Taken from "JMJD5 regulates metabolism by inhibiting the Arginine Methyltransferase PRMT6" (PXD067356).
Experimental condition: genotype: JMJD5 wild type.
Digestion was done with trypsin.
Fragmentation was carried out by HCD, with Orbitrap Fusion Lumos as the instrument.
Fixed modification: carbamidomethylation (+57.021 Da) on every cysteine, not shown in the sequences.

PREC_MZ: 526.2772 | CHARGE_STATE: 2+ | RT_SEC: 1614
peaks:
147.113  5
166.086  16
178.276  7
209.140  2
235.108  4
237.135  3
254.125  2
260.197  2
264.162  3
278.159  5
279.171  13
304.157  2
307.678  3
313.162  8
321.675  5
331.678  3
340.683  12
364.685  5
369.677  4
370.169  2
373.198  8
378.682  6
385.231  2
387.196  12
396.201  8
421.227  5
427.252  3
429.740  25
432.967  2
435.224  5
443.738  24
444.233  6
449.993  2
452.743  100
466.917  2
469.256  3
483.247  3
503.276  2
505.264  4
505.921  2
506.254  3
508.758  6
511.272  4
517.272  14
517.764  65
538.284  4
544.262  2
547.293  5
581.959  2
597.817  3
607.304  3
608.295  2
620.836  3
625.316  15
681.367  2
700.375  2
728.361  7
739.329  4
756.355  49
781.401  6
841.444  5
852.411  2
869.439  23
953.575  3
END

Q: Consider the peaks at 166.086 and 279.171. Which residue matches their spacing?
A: For a gap of 113.085, the match is leucine or isoleucine (L/I), with residue mass 113.084.

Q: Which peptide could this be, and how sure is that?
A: NRRQSMLF (confidence 0.99)

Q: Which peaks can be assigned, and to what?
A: precursor-17^2 (517.764); b6-17 (756.355); b7^2 (443.738); b7-17 (869.439); y1 (166.086); b5-17 (625.316); precursor-18^2 (517.272); y2 (279.171); b6^2 (387.196); b5-17^2 (313.162); b6-17^2 (378.682); y6 (781.401); b7-17^2 (435.224); b4^2 (278.159); b5^2 (321.675); b4-17 (538.284); b3 (427.252); y7^2 (469.256); b2-17 (254.125)

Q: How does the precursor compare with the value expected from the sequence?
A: That is an error of +0.5 ppm, since the calculated m/z is 526.2769.